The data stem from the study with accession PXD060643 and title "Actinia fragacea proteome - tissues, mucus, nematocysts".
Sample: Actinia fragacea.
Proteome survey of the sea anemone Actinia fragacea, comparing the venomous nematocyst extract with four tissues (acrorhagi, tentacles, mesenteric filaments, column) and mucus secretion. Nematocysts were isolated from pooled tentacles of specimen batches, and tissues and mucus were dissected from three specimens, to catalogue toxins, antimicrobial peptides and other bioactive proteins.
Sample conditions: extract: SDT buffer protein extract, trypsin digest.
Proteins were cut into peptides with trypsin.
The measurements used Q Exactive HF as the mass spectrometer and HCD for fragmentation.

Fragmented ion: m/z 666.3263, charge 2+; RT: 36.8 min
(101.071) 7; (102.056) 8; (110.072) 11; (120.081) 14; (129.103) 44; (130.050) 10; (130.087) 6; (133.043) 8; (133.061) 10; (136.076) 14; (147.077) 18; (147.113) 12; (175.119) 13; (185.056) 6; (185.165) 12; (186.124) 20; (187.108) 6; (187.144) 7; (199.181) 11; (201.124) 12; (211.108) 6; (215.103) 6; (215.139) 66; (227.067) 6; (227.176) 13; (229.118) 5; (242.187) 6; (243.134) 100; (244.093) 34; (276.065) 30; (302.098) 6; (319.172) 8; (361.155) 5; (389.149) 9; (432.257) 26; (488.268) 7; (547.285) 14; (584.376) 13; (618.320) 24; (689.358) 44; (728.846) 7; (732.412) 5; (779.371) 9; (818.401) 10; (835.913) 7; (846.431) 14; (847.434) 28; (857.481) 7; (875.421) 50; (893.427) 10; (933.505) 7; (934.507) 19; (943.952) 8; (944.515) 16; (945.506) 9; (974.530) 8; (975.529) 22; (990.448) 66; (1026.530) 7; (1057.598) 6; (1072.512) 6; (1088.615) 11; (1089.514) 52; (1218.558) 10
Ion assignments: 175.119: y1, 319.172: y3, 432.257: y4, 547.285: y5, 618.320: y6, 689.358: y7, 818.401: y8, 875.421: y9, 990.448: y10, 1089.514: y11, 1218.558: y12, 243.134: b2, 215.139: a2, 187.108: int VD-28, 201.124: int LS, 211.108: int EV-18, 215.103: int VD, 229.118: int EV, 302.098: int DGE, 102.056: Imm-E
Sequences that fit:
1) IEVDGEAADLSGR [99%]
Modifications: none; Chemical formula: C54H90N16O23; Backbone bonds with an ion: 11 of 12; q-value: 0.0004; Precursor neutral mass: 1330.638 Da